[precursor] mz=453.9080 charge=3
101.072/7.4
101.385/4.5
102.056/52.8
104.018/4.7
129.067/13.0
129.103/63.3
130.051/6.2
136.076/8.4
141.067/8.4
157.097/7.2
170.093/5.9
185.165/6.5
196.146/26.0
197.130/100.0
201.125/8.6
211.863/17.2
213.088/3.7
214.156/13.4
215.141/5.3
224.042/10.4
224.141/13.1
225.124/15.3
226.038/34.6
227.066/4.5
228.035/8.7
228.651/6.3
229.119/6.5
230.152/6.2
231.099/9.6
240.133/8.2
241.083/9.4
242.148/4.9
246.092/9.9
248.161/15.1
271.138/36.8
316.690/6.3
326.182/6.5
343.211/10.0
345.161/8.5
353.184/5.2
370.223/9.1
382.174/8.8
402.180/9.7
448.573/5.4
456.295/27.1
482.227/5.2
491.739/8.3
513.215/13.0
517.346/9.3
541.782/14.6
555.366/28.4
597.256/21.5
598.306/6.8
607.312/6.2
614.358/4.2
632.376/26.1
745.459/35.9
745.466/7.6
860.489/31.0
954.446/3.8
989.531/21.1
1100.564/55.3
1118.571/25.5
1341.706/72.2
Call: QLEEDIDRLTK
Certainty: 99%
Elemental formula: C57H98N16O22 | Theoretical neutral mass: 1358.7042 Da | Precursor error: -1.5 ppm | Share of listed intensity explained: 43% | Protein: Chromosome partition protein Smc (smc, P51834) | Protein's organism: Bacillus subtilis
Annotation: 101.072 (a1), 102.056 (immonium E), 129.103 (y1-H2O), 214.156 (a2), 224.141 (b2-H2O), 225.124 (b2-NH3), 230.152 (y2-H2O), 242.148 (b2), 248.161 (y2), 316.690 (y5 2+), 353.184 (b3-H2O), 482.227 (b4-H2O), 517.346 (y4), 597.256 (b5-H2O), 598.306 (b10-H2O 2+), 607.312 (b10 2+), 614.358 (y5-H2O), 632.376 (y5), 745.459 (y6), 860.489 (y7), 989.531 (y8), 1100.564 (y9-H2O), 1118.571 (y9)

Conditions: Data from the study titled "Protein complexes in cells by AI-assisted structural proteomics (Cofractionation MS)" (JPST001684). The sample is from Bacillus subtilis subsp. subtilis str. 168. Experimental condition: strain: 168. Protease for the digest: trypsin. Instrument used: Q Exactive.